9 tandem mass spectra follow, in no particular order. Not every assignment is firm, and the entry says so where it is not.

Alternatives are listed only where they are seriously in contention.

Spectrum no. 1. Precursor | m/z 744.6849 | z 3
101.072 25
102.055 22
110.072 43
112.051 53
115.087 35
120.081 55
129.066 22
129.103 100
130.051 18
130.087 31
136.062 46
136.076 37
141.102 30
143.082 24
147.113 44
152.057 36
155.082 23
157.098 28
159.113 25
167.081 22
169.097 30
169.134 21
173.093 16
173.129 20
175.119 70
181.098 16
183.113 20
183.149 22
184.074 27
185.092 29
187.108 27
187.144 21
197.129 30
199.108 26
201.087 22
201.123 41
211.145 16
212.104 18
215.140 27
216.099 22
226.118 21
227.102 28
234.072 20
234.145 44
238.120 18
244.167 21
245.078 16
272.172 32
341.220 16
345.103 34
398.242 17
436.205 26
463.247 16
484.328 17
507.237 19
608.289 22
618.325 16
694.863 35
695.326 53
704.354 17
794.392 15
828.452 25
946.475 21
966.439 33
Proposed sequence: LTVTLDS(ph)PATSVGDVSTASDSK selected as M+1 [outside chance] / LTVTLDSPATS(ph)VGDVSTASDSK selected as M+1 [outside chance] / LTVT(ph)LDSPATSVGDVSTASDSK selected as M+1 [outside chance] / LTVTLDSPAT(ph)SVGDVSTASDSK selected as M+1 [outside chance]
These differ only in where the modification sits.
Measured neutral mass: 2231.033 Da (M+1 peak)
Peak annotations (top candidate): 129.103 (y1-H2O), 130.087 (y1-NH3), 147.113 (y1), 187.144 (a2), 197.129 (b2-H2O), 215.140 (b2), 234.145 (y2), 436.205 (y4), 507.237 (y5), 608.289 (y6), 695.326 (y7), 794.392 (y8), 966.439 (y10)

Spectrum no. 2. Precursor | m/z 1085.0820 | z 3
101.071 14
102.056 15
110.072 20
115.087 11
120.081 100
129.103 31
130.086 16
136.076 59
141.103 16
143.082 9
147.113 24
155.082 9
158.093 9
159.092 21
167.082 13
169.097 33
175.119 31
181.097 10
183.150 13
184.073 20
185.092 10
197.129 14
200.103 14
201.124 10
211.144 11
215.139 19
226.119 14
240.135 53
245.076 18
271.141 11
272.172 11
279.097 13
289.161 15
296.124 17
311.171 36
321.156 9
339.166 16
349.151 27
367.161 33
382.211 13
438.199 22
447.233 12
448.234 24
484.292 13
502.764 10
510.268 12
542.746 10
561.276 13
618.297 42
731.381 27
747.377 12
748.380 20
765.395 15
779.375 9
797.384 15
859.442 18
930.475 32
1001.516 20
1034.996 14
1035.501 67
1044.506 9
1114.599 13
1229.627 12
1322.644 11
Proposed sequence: EINEHDFEEAYDEFDDDGWES(ph)DHTVK selected as M+2 [uncertain] / EINEHDFEEAY(ph)DEFDDDGWESDHTVK selected as M+2 [outside chance]
These differ only in where the modification sits.
Measured neutral mass: 3252.224 Da (M+2 peak)
Peak annotations (top candidate): 102.056 (a1), 110.072 (immonium H), 120.081 (immonium F), 129.103 (y1-H2O), 130.086 (y1-NH3), 136.076 (immonium Y), 147.113 (y1), 159.092 (immonium W), 215.139 (a2), 339.166 (b3-H2O), 484.292 (y4), 797.384 (y7-H3PO4)

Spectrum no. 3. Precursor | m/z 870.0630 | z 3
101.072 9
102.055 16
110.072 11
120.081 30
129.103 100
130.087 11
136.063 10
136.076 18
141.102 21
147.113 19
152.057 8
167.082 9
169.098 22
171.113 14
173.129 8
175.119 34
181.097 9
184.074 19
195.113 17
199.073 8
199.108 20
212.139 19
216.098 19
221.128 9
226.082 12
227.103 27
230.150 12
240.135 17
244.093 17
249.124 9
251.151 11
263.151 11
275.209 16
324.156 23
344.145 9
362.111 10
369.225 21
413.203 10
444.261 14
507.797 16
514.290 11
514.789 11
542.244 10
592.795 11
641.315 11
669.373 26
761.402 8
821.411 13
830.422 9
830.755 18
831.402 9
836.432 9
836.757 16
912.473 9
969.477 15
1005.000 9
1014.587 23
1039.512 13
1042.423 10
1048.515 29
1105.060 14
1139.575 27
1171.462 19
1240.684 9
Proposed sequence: NENTQS(ph)RDDEPPEPTVDEVVKK selected as M+2 [uncertain] / NENT(ph)QSRDDEPPEPTVDEVVKK selected as M+2 [outside chance]
These differ only in where the modification sits.
Measured neutral mass: 2607.167 Da (M+2 peak)
Peak annotations (top candidate): 101.072 (immonium Q), 102.055 (immonium E), 129.103 (y1-H2O), 130.087 (y1-NH3), 147.113 (y1), 216.098 (a2), 226.082 (b2-H2O), 244.093 (b2), 275.209 (y2), 507.797 (y9^2), 669.373 (y12^2), 1014.587 (y9), 1042.423 (b9-H3PO4), 1171.462 (b10-H3PO4), 1240.684 (y11)

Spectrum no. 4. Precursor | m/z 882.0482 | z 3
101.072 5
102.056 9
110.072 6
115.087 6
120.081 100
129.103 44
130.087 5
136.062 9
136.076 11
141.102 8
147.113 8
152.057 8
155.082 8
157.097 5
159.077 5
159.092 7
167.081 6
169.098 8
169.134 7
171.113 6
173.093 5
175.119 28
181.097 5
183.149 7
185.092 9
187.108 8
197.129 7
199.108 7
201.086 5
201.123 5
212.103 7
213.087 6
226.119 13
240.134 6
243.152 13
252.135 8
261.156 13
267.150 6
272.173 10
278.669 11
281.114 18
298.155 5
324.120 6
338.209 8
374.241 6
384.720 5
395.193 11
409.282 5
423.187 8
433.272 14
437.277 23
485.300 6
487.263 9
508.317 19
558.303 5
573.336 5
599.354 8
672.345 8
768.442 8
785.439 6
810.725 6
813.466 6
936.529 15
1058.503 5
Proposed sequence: KWDEEEEESS(ph)APNS(ph)PVLAPGRR selected as M+1 [outside chance] / KWDEEEEES(ph)SAPNS(ph)PVLAPGRR selected as M+1 [outside chance]
These differ only in where the modification sits.
Measured neutral mass: 2643.123 Da (M+1 peak)
Peak annotations (top candidate): 102.056 (immonium E), 159.092 (immonium W), 175.119 (y1), 243.152 (y4^2), 278.669 (y5^2), 298.155 (b2-NH3), 433.272 (y8^2), 485.300 (y4), 573.336 (y11-H3PO4^2)

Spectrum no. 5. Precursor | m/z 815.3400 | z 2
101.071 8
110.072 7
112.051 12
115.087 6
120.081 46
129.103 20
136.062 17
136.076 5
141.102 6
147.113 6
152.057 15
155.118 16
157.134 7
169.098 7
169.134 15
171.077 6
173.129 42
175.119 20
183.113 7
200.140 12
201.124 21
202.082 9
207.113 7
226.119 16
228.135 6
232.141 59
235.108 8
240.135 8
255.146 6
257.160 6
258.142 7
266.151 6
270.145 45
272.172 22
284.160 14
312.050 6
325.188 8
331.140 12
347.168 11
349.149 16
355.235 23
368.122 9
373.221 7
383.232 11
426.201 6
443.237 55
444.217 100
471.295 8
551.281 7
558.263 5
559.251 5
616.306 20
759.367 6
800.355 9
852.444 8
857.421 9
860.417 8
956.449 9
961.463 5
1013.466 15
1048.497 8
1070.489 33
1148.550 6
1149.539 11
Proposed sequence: S(ph)SSSSNFSTITTSSR selected as M+1 [outside chance] / SSSS(ph)SNFSTITTSSR selected as M+1 [outside chance] / SSSSS(ph)NFSTITTSSR selected as M+1 [outside chance]
These differ only in where the modification sits.
Measured neutral mass: 1628.665 Da (M+1 peak)
Peak annotations (top candidate): 120.081 (immonium F), 175.119 (y1), 551.281 (y5), 852.444 (y8)

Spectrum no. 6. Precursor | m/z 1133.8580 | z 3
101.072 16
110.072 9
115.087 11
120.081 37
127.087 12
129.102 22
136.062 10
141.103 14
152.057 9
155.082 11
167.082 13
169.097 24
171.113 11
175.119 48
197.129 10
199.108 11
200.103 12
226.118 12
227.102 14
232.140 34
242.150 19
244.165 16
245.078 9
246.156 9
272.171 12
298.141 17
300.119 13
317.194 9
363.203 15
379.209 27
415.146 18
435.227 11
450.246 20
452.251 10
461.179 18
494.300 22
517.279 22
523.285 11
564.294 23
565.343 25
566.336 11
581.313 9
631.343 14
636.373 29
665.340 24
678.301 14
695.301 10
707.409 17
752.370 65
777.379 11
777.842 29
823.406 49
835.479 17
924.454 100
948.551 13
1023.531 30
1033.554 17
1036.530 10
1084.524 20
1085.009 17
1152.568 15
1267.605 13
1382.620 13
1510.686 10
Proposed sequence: LS(ph)PTLAAAQLQLGPSDDEGADDEVTASTNAFGR selected as M+2 [probable] / LSPT(ph)LAAAQLQLGPSDDEGADDEVTASTNAFGR selected as M+2 [outside chance]
These differ only in where the modification sits.
Calculated monoisotopic mass: 3396.5359 Da | Explained intensity: 60% | Backbone bonds with an ion: 14 of 32 | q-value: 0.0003 | Measured neutral mass: 3398.552 Da (M+2 peak)
Peak annotations (top candidate): 101.072 (immonium Q), 120.081 (immonium F), 127.087 (int(GP-CO)), 155.082 (int(GP)), 171.113 (int(LG)), 175.119 (y1), 199.108 (int(PT)), 200.103 (int(AQ)), 232.140 (y2), 242.150 (int(QL)), 245.078 (int(DE)), 300.119 (int(PSD)), 379.209 (y3), 415.146 (int(PSDD)), 450.246 (y4), 461.179 (b4-H2O), 494.300 (b5-H3PO4), 564.294 (y5), 636.373 (b7-H3PO4), 665.340 (y6), 707.409 (b8-H3PO4), 752.370 (y7), 823.406 (y8), 924.454 (y9), 948.551 (b10-H3PO4), 1023.531 (y10), 1152.568 (y11), 1267.605 (y12), 1382.620 (y13), 1510.686 (y15)

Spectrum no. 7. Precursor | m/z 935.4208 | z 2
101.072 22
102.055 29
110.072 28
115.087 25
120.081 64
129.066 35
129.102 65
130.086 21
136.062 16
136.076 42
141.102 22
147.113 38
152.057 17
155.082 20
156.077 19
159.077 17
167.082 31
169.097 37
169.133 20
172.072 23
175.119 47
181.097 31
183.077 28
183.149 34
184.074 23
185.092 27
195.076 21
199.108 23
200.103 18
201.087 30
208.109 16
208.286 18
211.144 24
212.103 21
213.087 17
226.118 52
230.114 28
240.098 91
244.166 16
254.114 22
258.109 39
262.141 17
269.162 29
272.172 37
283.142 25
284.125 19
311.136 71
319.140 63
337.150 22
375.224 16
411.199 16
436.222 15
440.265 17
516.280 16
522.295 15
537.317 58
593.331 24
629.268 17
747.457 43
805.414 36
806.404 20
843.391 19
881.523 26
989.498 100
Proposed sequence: EQASS(ph)PTVPSPDAFLDK selected as M+1 [uncertain] / EQAS(ph)SPTVPSPDAFLDK selected as M+1 [uncertain] / EQASSPT(ph)VPSPDAFLDK selected as M+1 [outside chance]
These differ only in where the modification sits.
Measured neutral mass: 1868.827 Da (M+1 peak)
Peak annotations (top candidate): 101.072 (immonium Q), 102.055 (a1), 120.081 (immonium F), 129.102 (y1-H2O), 130.086 (y1-NH3), 147.113 (y1), 230.114 (a2), 240.098 (b2-H2O), 258.109 (b2), 262.141 (y2), 284.125 (int(PDA)), 311.136 (b3-H2O), 375.224 (y3), 522.295 (y4), 593.331 (y5), 805.414 (y7), 989.498 (y9)

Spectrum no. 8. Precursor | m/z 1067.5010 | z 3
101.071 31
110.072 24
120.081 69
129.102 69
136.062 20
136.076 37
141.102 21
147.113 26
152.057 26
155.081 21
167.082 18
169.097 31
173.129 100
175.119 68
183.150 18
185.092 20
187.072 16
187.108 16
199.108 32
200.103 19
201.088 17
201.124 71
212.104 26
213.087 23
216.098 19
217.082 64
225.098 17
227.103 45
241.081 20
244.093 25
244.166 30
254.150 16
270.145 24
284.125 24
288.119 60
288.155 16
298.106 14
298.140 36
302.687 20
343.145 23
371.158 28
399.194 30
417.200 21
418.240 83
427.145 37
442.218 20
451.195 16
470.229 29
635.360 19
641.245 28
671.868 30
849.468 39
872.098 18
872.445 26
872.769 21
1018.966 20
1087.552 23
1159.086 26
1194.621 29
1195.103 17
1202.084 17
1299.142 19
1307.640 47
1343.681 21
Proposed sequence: TVSEAPEAGSTASTDSKAS(ph)PFGAARPIDTAAR selected as M+1 [favoured] / TVSEAPEAGSTASTDS(ph)KASPFGAARPIDTAAR selected as M+1 [outside chance]
These differ only in where the modification sits.
Measured neutral mass: 3199.481 Da (M+1 peak)
Peak annotations (top candidate): 120.081 (immonium F), 173.129 (a2), 175.119 (y1), 200.103 (int(GAA)), 201.124 (b2), 216.098 (int(AGS)), 270.145 (b3-H2O), 288.119 (int(SEA)), 288.155 (b3), 298.140 (int(EAP)), 399.194 (b4-H2O), 417.200 (b4), 418.240 (y4), 470.229 (b5-H2O), 671.868 (y13^2), 849.468 (y17-H3PO4^2), 1159.086 (y24-H3PO4^2), 1194.621 (y25-H3PO4^2), 1307.640 (y27-H3PO4^2)

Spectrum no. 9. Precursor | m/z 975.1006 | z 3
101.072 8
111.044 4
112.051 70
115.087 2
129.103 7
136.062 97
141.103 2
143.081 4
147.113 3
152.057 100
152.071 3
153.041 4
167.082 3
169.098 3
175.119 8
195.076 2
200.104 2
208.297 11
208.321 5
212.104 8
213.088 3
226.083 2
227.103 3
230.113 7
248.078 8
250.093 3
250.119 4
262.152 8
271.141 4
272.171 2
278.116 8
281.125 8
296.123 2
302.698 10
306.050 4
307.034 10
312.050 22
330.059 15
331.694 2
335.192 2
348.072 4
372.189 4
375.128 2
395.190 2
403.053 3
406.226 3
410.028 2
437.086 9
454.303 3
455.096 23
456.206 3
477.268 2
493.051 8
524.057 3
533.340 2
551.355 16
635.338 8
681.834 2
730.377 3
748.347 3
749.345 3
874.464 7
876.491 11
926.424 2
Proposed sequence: AAQTPAPESAAQTQQTDDAS(ph)PAASAAATSK [favoured]
Measured neutral mass: 2922.280 Da
Peak annotations: 101.072 (immonium Q), 115.087 (a2), 129.103 (y1-H2O), 143.081 (b2), 147.113 (y1), 271.141 (b3), 335.192 (y3), 372.189 (b4), 406.226 (y4), 477.268 (y5), 635.338 (y7), 749.345 (b8-NH3), 874.464 (y10)

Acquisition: Organism(s): Neurospora crassa. Protein digestion was performed with trypsin. Source instrument: Q Exactive.